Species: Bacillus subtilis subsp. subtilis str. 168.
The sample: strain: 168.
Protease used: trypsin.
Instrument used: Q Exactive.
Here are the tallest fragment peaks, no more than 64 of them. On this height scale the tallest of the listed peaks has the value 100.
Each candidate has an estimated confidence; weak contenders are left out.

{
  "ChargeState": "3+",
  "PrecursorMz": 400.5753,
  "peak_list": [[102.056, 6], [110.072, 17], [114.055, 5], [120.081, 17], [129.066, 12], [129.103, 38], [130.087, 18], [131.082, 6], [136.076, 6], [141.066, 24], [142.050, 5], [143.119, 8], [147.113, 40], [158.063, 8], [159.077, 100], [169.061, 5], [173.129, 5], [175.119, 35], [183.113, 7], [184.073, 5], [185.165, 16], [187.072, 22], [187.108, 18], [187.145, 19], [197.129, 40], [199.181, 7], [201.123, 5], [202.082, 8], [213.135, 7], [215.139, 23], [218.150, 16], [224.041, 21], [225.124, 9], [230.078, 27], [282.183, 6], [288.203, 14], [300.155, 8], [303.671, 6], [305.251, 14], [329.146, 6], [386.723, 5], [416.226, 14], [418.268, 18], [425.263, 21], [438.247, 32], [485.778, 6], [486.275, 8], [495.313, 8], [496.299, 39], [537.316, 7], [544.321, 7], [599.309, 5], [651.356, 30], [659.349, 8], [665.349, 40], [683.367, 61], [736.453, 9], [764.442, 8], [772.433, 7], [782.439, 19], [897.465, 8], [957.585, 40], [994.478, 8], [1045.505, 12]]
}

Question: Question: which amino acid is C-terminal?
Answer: Lysine [K].

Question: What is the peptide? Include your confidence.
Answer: EIGRVNLLSAK
Confidence: very strong, 99%

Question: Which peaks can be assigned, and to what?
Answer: {"102.056": "a1", "129.103": "y1-H2O", "130.087": "y1-NH3", "147.113": "y1", "201.123": "y2-NH3", "215.139": "a2", "218.150": "y2", "225.124": "b2-H2O", "300.155": "b3", "418.268": "y4", "438.247": "b4-H2O", "537.316": "b5-H2O", "651.356": "b6-H2O", "764.442": "b7-H2O", "957.585": "y9"}